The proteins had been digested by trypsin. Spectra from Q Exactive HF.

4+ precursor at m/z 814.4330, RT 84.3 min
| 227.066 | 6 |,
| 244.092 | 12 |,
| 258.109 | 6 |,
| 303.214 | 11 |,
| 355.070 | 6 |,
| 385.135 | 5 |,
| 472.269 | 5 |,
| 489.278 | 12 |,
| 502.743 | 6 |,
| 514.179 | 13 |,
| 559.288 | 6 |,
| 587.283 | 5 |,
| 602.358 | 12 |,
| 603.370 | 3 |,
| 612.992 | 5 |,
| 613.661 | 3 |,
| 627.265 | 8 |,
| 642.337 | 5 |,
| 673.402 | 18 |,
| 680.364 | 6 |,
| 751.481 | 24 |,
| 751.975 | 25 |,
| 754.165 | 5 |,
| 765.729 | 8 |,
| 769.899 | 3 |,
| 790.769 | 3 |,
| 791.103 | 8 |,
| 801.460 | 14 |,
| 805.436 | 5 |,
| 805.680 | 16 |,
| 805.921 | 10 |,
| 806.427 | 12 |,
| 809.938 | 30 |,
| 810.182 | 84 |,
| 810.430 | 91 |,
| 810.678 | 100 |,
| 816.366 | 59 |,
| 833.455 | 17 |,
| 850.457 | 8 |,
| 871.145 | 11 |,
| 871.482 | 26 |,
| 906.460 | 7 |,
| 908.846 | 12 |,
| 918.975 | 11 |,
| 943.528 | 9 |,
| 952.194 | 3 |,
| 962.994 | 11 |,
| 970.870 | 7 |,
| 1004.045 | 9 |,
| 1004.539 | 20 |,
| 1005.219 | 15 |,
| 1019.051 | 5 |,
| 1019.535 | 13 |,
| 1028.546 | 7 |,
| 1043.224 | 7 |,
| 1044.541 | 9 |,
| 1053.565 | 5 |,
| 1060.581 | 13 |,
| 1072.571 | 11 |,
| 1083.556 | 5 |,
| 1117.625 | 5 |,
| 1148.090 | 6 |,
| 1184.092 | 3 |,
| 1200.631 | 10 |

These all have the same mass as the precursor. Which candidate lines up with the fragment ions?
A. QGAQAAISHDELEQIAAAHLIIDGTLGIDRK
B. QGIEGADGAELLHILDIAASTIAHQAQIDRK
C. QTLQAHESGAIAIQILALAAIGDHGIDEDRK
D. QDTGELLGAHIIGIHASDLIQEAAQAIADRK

The answer is QDTGELLGAHIIGIHASDLIQEAAQAIADRK, option D.

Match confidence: 99%
Matched peaks: 227.066 = b2-NH3, 244.092 = b2, 258.109 = int(QE), 303.214 = y2, 385.135 = b4-NH3, 472.269 = y9++, 489.278 = y4, 502.743 = b10-H2O++, 514.179 = b5-NH3, 559.288 = b11-H2O++, 602.358 = y5, 612.992 = y17+++, 627.265 = b6-NH3, 673.402 = y6, 769.899 = b15-NH3++, 790.769 = y22+++, 791.103 = y22+++ isotope, 801.460 = y7, 805.436 = b16-NH3++, 805.921 = y15-H2O++, 806.427 = y15-NH3++, 809.938 = precursor-H2O++++, 810.182 = precursor-NH3++++, 810.430 = precursor-NH3++++ isotope, 810.678 = precursor-NH3++++ 2nd isotope, 833.455 = y24+++, 850.457 = y16++, 871.145 = y25+++, 871.482 = y25+++ isotope, 906.460 = b18-NH3++, 908.846 = y26+++, 918.975 = y17++, 943.528 = y9, 962.994 = b19-NH3++, 970.870 = y28+++, 1004.045 = y19++, 1004.539 = y29+++, 1019.051 = b20-H2O++, 1019.535 = b20-NH3++, 1060.581 = y20++, 1072.571 = y10, 1083.556 = b21-NH3++, 1148.090 = b22-NH3++, 1200.631 = y11